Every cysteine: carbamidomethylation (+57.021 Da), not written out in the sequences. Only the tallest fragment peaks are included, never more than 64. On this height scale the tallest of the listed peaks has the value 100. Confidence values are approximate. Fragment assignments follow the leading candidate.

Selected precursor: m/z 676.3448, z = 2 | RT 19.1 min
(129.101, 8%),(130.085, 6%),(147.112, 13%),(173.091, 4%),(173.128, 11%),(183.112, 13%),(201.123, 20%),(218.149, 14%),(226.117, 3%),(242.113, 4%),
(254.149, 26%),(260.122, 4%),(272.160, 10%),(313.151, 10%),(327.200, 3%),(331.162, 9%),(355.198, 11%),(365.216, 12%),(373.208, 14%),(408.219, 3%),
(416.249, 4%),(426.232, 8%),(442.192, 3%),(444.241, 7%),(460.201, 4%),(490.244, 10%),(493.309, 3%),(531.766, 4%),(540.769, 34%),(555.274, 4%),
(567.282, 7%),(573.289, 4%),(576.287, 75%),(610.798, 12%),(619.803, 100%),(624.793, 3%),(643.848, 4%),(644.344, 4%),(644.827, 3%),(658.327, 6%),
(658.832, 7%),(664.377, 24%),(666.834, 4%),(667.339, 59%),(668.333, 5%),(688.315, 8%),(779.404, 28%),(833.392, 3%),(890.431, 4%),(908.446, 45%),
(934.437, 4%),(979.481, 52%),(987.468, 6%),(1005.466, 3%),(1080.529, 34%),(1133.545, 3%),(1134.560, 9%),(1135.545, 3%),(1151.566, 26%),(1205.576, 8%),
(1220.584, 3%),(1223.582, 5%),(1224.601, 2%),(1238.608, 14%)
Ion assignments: 147.112 = y1 +K, 218.149 = y2 +A, 365.216 = y3 +F, 493.309 = y4 +K, 664.377 = y6 +GN, 779.404 = y7 +D, 908.446 = y8 +E, 979.481 = y9 +A, 490.244 = y9 2+, 1080.529 = y10 +T, 540.769 = y10 2+, 1151.566 = y11 +A, 576.287 = y11 2+, 1238.608 = y12 +S, 619.803 = y12 2+, 201.123 = b2 +IS, 272.160 = b3 +A, 373.208 = b4 +T, 444.241 = b5 +A, 573.289 = b6 +E, 688.315 = b7 +D, 987.468 = b10 +GNK, 1205.576 = b12 +FA, 129.101 = y1-H2O, 130.085 = y1-NH3, 890.431 = y8-H2O, 531.766 = y10-H2O 2+, 567.282 = y11-H2O 2+, 1220.584 = y12-H2O, 610.798 = y12-H2O 2+, 183.112 = b2-H2O, 254.149 = b3-H2O, 355.198 = b4-H2O, 426.232 = b5-H2O, 555.274 = b6-H2O, 173.128 = a2, 416.249 = a5, 667.339 = parent-H2O 2+, 173.091 = int. AT, 242.113 = int. SAT-H2O, 260.122 = int. SAT, 331.162 = int. SATA
Plausible peptides:
1. ISATAEDGNKFAK (99%)
Modified residues: none
Formula: C58H94N16O21
Monoisotopic mass: 1350.6779 Da
Precursor error: -2.1 ppm
Bond coverage: 11 of 12

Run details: Sample conditions: run type: standard. MS2 fragmentation method: HCD. Sample: chemically synthesised peptides.